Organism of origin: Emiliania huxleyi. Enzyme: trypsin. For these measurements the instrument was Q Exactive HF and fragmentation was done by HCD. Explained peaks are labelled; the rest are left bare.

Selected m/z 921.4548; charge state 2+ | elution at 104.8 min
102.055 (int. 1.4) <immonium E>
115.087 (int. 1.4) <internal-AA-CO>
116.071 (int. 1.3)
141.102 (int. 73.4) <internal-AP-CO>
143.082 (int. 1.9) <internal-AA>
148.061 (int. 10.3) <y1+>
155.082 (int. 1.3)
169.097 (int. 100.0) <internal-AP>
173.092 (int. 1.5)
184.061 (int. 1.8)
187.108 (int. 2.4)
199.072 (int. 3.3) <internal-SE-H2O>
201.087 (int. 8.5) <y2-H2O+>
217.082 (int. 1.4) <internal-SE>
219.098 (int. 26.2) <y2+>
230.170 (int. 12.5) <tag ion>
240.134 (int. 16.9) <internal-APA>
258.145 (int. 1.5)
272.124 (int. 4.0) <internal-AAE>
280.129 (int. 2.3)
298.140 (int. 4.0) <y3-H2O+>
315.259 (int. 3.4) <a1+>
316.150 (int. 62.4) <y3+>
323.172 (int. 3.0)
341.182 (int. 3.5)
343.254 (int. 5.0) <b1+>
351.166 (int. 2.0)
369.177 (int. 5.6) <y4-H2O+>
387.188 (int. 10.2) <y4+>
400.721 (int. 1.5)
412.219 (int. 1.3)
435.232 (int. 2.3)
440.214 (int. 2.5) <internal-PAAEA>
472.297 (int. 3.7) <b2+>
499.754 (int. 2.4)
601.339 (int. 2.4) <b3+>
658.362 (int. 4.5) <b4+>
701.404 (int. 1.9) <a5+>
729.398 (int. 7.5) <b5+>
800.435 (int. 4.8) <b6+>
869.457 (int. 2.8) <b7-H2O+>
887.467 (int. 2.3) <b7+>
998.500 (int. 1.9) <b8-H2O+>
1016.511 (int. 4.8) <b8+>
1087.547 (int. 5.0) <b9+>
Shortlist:
#1 [+229.1629]-IEEGAASEAPAAEAPAE, probability 0.99
Modifications: a TMT 6/10/11-plex tag on the N-terminus
Molecular formula: C75[13C]4H125N18[15N]O31
Calculated monoisotopic mass: 1840.8893 Da
Precursor mass error: +3.1 ppm
Explained intensity: 93%
Cleavages seen: 13 of 16
From protein: Uncharacterized protein (EMIHUDRAFT_444583, R1CEI4)
Position in protein: 264-280
Organism: Emiliania huxleyi
Specificity: one end was not made by the enzyme
Residues the ladder does not order: P10-E13